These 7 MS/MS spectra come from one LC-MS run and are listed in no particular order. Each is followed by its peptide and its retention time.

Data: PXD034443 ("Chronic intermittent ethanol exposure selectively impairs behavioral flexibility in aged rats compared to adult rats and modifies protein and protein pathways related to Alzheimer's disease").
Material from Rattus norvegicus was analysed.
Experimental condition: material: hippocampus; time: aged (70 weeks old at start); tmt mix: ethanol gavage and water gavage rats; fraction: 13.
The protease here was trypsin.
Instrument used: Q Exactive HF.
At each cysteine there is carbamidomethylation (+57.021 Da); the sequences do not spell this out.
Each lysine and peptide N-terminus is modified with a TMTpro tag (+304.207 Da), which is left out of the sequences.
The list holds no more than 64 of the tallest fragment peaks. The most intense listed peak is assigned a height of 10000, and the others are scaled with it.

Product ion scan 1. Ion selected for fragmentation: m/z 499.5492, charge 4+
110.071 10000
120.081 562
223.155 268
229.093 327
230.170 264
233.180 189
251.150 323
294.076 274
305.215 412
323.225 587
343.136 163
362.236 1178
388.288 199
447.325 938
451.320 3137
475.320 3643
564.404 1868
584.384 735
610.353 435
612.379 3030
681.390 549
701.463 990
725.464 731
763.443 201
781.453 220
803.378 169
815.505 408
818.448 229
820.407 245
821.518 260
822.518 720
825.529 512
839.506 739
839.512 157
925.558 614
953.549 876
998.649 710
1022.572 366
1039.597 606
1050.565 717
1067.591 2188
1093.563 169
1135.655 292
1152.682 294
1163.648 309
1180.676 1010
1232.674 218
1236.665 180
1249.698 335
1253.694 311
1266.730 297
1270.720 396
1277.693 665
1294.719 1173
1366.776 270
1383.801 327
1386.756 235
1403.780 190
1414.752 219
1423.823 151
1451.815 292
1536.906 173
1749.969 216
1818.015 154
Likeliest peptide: GIHLNNNLNHLK [near certain]
Assigned peaks:
110.071 10000 <Imm-H>
120.081 562 <unknown>
223.155 268 <int IH-CO>
229.093 327 <int NN>
230.170 264 <unknown>
233.180 189 <unknown>
251.150 323 <int IH>
294.076 274 <unknown>
305.215 412 <whole tag>
323.225 587 <unknown>
343.136 163 <int NNN>
362.236 1178 <b1>
388.288 199 <unknown>
447.325 938 <a2>
451.320 3137 <y1>
475.320 3643 <b2>
564.404 1868 <y2>
584.384 735 <a3>
610.353 435 <unknown>
612.379 3030 <b3>
681.390 549 <unknown>
701.463 990 <y3>
725.464 731 <b4>
763.443 201 <unknown>
781.453 220 <unknown>
803.378 169 <unknown>
815.505 408 <y4>
818.448 229 <unknown>
820.407 245 <unknown>
821.518 260 <unknown>
822.518 720 <unknown>
825.529 512 <unknown>
839.506 739 <b5>
839.512 157 <unknown>
925.558 614 <a6>
953.549 876 <b6>
998.649 710 <unknown>
1022.572 366 <unknown>
1039.597 606 <a7>
1050.565 717 <b7-NH3>
1067.591 2188 <b7>
1093.563 169 <unknown>
1135.655 292 <unknown>
1152.682 294 <a8>
1163.648 309 <b8-NH3>
1180.676 1010 <b8>
1232.674 218 <unknown>
1236.665 180 <unknown>
1249.698 335 <unknown>
1253.694 311 <y8-NH3>
1266.730 297 <a9>
1270.720 396 <y8>
1277.693 665 <b9-NH3>
1294.719 1173 <b9>
1366.776 270 <y9-NH3>
1383.801 327 <y9>
1386.756 235 <unknown>
1403.780 190 <unknown>
1414.752 219 <b10-NH3>
1423.823 151 <unknown>
1451.815 292 <unknown>
1536.906 173 <unknown>
1749.969 216 <unknown>
1818.015 154 <unknown>
RT (min): 44.4

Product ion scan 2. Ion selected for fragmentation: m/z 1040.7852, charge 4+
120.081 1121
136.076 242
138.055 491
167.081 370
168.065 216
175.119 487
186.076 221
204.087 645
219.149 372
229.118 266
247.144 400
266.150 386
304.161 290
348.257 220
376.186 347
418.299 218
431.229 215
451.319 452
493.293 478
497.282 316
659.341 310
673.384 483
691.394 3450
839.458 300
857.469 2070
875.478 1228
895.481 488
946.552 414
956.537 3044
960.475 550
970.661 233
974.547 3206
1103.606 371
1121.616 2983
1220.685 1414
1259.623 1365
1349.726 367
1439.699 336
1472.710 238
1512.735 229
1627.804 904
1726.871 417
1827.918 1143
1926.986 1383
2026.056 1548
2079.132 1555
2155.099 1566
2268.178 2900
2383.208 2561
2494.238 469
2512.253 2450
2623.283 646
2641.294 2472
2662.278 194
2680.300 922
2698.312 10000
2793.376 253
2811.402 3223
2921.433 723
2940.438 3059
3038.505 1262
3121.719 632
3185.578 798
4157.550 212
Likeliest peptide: TSPTPSVFVELGEEDLEVVTVRPDAVEGAAQLSEER [near certain]
Assigned peaks:
120.081 1121 <Imm-F>
136.076 242 <unknown>
138.055 491 <unknown>
167.081 370 <unknown>
168.065 216 <unknown>
175.119 487 <y1>
186.076 221 <unknown>
204.087 645 <unknown>
219.149 372 <int VF-CO>
229.118 266 <int VE>
247.144 400 <int VF>
266.150 386 <unknown>
304.161 290 <y2>
348.257 220 <unknown>
376.186 347 <int FVE>
418.299 218 <unknown>
431.229 215 <int PSVF>
451.319 452 <unknown>
493.293 478 <b2>
497.282 316 <unknown>
659.341 310 <int PSVFVE>
673.384 483 <b4-H2O>
691.394 3450 <b4>
839.458 300 <unknown>
857.469 2070 <b6-H2O>
875.478 1228 <b6>
895.481 488 <unknown>
946.552 414 <a7>
956.537 3044 <b7-H2O>
960.475 550 <y9>
970.661 233 <unknown>
974.547 3206 <b7>
1103.606 371 <b8-H2O>
1121.616 2983 <b8>
1220.685 1414 <b9>
1259.623 1365 <y12>
1349.726 367 <b10>
1439.699 336 <unknown>
1472.710 238 <unknown>
1512.735 229 <unknown>
1627.804 904 <y15>
1726.871 417 <y16>
1827.918 1143 <y17>
1926.986 1383 <y18>
2026.056 1548 <y19>
2079.132 1555 <unknown>
2155.099 1566 <y20>
2268.178 2900 <y21>
2383.208 2561 <y22>
2494.238 469 <y23-H2O>
2512.253 2450 <y23>
2623.283 646 <y24-H2O>
2641.294 2472 <y24>
2662.278 194 <unknown>
2680.300 922 <y25-H2O>
2698.312 10000 <y25>
2793.376 253 <y26-H2O>
2811.402 3223 <y26>
2921.433 723 <unknown>
2940.438 3059 <y27>
3038.505 1262 <unknown>
3121.719 632 <unknown>
3185.578 798 <unknown>
4157.550 212 <unknown>
RT (min): 98.3

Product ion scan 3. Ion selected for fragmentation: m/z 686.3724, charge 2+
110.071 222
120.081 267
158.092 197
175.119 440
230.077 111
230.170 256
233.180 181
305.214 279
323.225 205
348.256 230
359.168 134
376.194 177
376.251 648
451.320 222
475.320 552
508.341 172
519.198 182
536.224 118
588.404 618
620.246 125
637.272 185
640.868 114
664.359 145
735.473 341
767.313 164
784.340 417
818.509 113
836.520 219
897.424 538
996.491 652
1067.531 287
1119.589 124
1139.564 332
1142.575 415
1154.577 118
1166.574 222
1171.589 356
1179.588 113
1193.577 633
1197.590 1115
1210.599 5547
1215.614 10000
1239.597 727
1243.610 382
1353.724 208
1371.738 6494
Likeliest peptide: AVIFTCGGSR [near certain]
Assigned peaks:
110.071 222 <unknown>
120.081 267 <Imm-F>
158.092 197 <y1-NH3>
175.119 440 <y1>
230.077 111 <unknown>
230.170 256 <unknown>
233.180 181 <unknown>
305.214 279 <whole tag>
323.225 205 <unknown>
348.256 230 <a1>
359.168 134 <y4-NH3>
376.194 177 <y4>
376.251 648 <b1>
451.320 222 <unknown>
475.320 552 <b2>
508.341 172 <unknown>
519.198 182 <y5-NH3>
536.224 118 <y5>
588.404 618 <b3>
620.246 125 <y6-NH3>
637.272 185 <y6>
640.868 114 <unknown>
664.359 145 <unknown>
735.473 341 <b4>
767.313 164 <y7-NH3>
784.340 417 <y7>
818.509 113 <b5-H2O>
836.520 219 <b5>
897.424 538 <y8>
996.491 652 <y9>
1067.531 287 <unknown>
1119.589 124 <unknown>
1139.564 332 <unknown>
1142.575 415 <unknown>
1154.577 118 <unknown>
1166.574 222 <unknown>
1171.589 356 <unknown>
1179.588 113 <unknown>
1193.577 633 <unknown>
1197.590 1115 <unknown>
1210.599 5547 <unknown>
1215.614 10000 <unknown>
1239.597 727 <unknown>
1243.610 382 <unknown>
1353.724 208 <unknown>
1371.738 6494 <parent>
RT (min): 52.1

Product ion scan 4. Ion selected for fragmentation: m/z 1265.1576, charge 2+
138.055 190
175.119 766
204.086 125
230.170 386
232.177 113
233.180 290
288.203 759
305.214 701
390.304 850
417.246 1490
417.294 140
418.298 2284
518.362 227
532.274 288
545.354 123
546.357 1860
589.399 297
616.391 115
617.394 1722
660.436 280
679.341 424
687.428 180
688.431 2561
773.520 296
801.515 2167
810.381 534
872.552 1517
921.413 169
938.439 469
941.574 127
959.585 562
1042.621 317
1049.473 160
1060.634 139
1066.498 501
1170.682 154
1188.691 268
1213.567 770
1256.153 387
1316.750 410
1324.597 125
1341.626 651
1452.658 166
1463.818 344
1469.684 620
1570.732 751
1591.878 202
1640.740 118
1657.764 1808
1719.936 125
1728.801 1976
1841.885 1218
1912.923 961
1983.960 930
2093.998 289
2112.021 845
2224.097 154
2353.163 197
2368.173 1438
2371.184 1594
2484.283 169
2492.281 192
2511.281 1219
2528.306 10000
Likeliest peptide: LQAALASTQQFQQMFDELR [near certain]
Assigned peaks:
138.055 190 <unknown>
175.119 766 <y1>
204.086 125 <unknown>
230.170 386 <unknown>
232.177 113 <unknown>
233.180 290 <unknown>
288.203 759 <y2>
305.214 701 <whole tag>
390.304 850 <a1>
417.246 1490 <y3>
417.294 140 <unknown>
418.298 2284 <b1>
518.362 227 <a2>
532.274 288 <y4>
545.354 123 <unknown>
546.357 1860 <b2>
589.399 297 <a3>
616.391 115 <unknown>
617.394 1722 <b3>
660.436 280 <a4>
679.341 424 <y5>
687.428 180 <unknown>
688.431 2561 <b4>
773.520 296 <a5>
801.515 2167 <b5>
810.381 534 <y6>
872.552 1517 <b6>
921.413 169 <y7-NH3>
938.439 469 <y7>
941.574 127 <b7-H2O>
959.585 562 <b7>
1042.621 317 <b8-H2O>
1049.473 160 <y8-NH3>
1060.634 139 <b8>
1066.498 501 <y8>
1170.682 154 <b9-H2O>
1188.691 268 <b9>
1213.567 770 <y9>
1256.153 387 <parent-H2O++>
1316.750 410 <b10>
1324.597 125 <y10-NH3>
1341.626 651 <y10>
1452.658 166 <y11-NH3>
1463.818 344 <b11>
1469.684 620 <y11>
1570.732 751 <y12>
1591.878 202 <b12>
1640.740 118 <y13-NH3>
1657.764 1808 <y13>
1719.936 125 <b13>
1728.801 1976 <y14>
1841.885 1218 <y15>
1912.923 961 <y16>
1983.960 930 <y17>
2093.998 289 <y18-H2O>
2112.021 845 <y18>
2224.097 154 <b17-H2O>
2353.163 197 <unknown>
2368.173 1438 <unknown>
2371.184 1594 <unknown>
2484.283 169 <unknown>
2492.281 192 <unknown>
2511.281 1219 <unknown>
2528.306 10000 <unknown>
RT (min): 101.7

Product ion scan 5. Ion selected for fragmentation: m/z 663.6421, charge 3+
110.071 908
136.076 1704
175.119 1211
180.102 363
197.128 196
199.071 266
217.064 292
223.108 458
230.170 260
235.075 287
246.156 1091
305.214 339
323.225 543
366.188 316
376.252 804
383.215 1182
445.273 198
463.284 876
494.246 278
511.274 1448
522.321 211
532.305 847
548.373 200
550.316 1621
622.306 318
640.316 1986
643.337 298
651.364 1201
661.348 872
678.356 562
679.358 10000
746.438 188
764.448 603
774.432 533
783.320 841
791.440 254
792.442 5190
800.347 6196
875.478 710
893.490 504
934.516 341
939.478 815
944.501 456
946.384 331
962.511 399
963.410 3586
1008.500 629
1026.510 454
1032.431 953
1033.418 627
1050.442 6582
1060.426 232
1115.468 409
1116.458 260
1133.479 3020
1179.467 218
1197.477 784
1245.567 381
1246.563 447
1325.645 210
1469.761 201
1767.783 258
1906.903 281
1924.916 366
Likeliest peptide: ASSELM(+15.99)SYCEQHAR [near certain]
Assigned peaks:
110.071 908 <Imm-H>
136.076 1704 <Imm-Y>
175.119 1211 <y1>
180.102 363 <unknown>
197.128 196 <unknown>
199.071 266 <unknown>
217.064 292 <int M(+15.99)S-H2O>
223.108 458 <unknown>
230.170 260 <unknown>
235.075 287 <int M(+15.99)S>
246.156 1091 <y2>
305.214 339 <whole tag>
323.225 543 <unknown>
366.188 316 <y3-NH3>
376.252 804 <b1>
383.215 1182 <y3>
445.273 198 <b2-H2O>
463.284 876 <b2>
494.246 278 <y4-NH3>
511.274 1448 <y4>
522.321 211 <a3>
532.305 847 <b3-H2O>
548.373 200 <unknown>
550.316 1621 <b3>
622.306 318 <y5-H2O>
640.316 1986 <y5>
643.337 298 <unknown>
651.364 1201 <a4>
661.348 872 <b4-H2O>
678.356 562 <unknown>
679.358 10000 <b4>
746.438 188 <unknown>
764.448 603 <a5>
774.432 533 <b5-H2O>
783.320 841 <y6-NH3>
791.440 254 <unknown>
792.442 5190 <b5>
800.347 6196 <y6>
875.478 710 <b6-CH4SO>
893.490 504 <unknown>
934.516 341 <unknown>
939.478 815 <b6>
944.501 456 <unknown>
946.384 331 <y7-NH3>
962.511 399 <b7-CH4SO>
963.410 3586 <y7>
1008.500 629 <b7-H2O>
1026.510 454 <b7>
1032.431 953 <y8-H2O>
1033.418 627 <y8-NH3>
1050.442 6582 <y8>
1060.426 232 <unknown>
1115.468 409 <unknown>
1116.458 260 <unknown>
1133.479 3020 <y9-CH4SO>
1179.467 218 <y9-H2O>
1197.477 784 <y9>
1245.567 381 <unknown>
1246.563 447 <y10-CH4SO>
1325.645 210 <unknown>
1469.761 201 <unknown>
1767.783 258 <unknown>
1906.903 281 <unknown>
1924.916 366 <unknown>
RT (min): 31.7

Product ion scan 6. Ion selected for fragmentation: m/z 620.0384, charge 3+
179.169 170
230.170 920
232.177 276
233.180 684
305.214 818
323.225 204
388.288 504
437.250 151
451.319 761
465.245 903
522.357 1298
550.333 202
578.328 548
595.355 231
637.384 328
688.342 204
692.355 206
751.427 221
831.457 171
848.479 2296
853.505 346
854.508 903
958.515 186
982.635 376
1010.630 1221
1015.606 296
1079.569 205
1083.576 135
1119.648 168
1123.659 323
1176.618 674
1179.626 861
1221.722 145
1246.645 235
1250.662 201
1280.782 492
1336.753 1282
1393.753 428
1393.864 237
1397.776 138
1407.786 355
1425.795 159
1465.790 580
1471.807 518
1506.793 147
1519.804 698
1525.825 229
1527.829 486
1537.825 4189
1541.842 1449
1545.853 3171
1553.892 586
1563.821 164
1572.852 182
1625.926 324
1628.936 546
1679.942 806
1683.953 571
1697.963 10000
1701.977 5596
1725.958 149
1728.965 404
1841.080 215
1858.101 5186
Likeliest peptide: CIKPNDAK [near certain]
Assigned peaks:
179.169 170 <unknown>
230.170 920 <unknown>
232.177 276 <unknown>
233.180 684 <unknown>
305.214 818 <whole tag>
323.225 204 <unknown>
388.288 504 <unknown>
437.250 151 <a1>
451.319 761 <y1>
465.245 903 <b1>
522.357 1298 <y2>
550.333 202 <a2>
578.328 548 <b2>
595.355 231 <unknown>
637.384 328 <y3>
688.342 204 <unknown>
692.355 206 <unknown>
751.427 221 <y4>
831.457 171 <y5-NH3>
848.479 2296 <y5>
853.505 346 <unknown>
854.508 903 <unknown>
958.515 186 <unknown>
982.635 376 <a3>
1010.630 1221 <b3>
1015.606 296 <unknown>
1079.569 205 <unknown>
1083.576 135 <unknown>
1119.648 168 <unknown>
1123.659 323 <unknown>
1176.618 674 <unknown>
1179.626 861 <unknown>
1221.722 145 <b5>
1246.645 235 <unknown>
1250.662 201 <unknown>
1280.782 492 <y6>
1336.753 1282 <b6>
1393.753 428 <unknown>
1393.864 237 <y7>
1397.776 138 <unknown>
1407.786 355 <b7>
1425.795 159 <unknown>
1465.790 580 <unknown>
1471.807 518 <unknown>
1506.793 147 <unknown>
1519.804 698 <unknown>
1525.825 229 <unknown>
1527.829 486 <unknown>
1537.825 4189 <unknown>
1541.842 1449 <unknown>
1545.853 3171 <unknown>
1553.892 586 <unknown>
1563.821 164 <unknown>
1572.852 182 <unknown>
1625.926 324 <unknown>
1628.936 546 <unknown>
1679.942 806 <unknown>
1683.953 571 <unknown>
1697.963 10000 <unknown>
1701.977 5596 <unknown>
1725.958 149 <unknown>
1728.965 404 <unknown>
1841.080 215 <unknown>
1858.101 5186 <parent>
RT (min): 35.9

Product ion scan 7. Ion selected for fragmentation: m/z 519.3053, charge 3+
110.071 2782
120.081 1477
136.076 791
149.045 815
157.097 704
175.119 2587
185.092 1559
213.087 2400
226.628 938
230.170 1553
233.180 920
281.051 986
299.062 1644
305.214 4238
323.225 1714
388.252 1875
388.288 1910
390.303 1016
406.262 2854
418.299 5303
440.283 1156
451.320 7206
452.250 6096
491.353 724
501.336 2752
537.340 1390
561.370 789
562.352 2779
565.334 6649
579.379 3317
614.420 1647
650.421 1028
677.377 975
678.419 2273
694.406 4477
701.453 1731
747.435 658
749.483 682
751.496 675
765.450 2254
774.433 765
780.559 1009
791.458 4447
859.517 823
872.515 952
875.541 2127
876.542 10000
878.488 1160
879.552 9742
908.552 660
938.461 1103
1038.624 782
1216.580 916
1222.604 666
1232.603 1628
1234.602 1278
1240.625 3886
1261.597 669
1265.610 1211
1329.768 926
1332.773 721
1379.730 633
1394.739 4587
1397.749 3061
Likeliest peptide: M(+15.99)LLSPDQK [near certain]
Assigned peaks:
110.071 2782 <unknown>
120.081 1477 <unknown>
136.076 791 <unknown>
149.045 815 <unknown>
157.097 704 <unknown>
175.119 2587 <unknown>
185.092 1559 <unknown>
213.087 2400 <unknown>
226.628 938 <unknown>
230.170 1553 <unknown>
233.180 920 <unknown>
281.051 986 <unknown>
299.062 1644 <unknown>
305.214 4238 <whole tag>
323.225 1714 <unknown>
388.252 1875 <unknown>
388.288 1910 <unknown>
390.303 1016 <unknown>
406.262 2854 <unknown>
418.299 5303 <unknown>
440.283 1156 <unknown>
451.320 7206 <y1>
452.250 6096 <b1>
491.353 724 <unknown>
501.336 2752 <b2-CH4SO>
537.340 1390 <a2>
561.370 789 <y2-H2O>
562.352 2779 <y2-NH3>
565.334 6649 <b2>
579.379 3317 <y2>
614.420 1647 <b3-CH4SO>
650.421 1028 <a3>
677.377 975 <y3-NH3>
678.419 2273 <b3>
694.406 4477 <y3>
701.453 1731 <b4-CH4SO>
747.435 658 <b4-H2O>
749.483 682 <unknown>
751.496 675 <unknown>
765.450 2254 <b4>
774.433 765 <y4-NH3>
780.559 1009 <unknown>
791.458 4447 <y4>
859.517 823 <unknown>
872.515 952 <unknown>
875.541 2127 <unknown>
876.542 10000 <unknown>
878.488 1160 <y5>
879.552 9742 <unknown>
908.552 660 <unknown>
938.461 1103 <unknown>
1038.624 782 <unknown>
1216.580 916 <unknown>
1222.604 666 <unknown>
1232.603 1628 <unknown>
1234.602 1278 <unknown>
1240.625 3886 <unknown>
1261.597 669 <unknown>
1265.610 1211 <unknown>
1329.768 926 <unknown>
1332.773 721 <unknown>
1379.730 633 <unknown>
1394.739 4587 <unknown>
1397.749 3061 <unknown>
RT (min): 53.8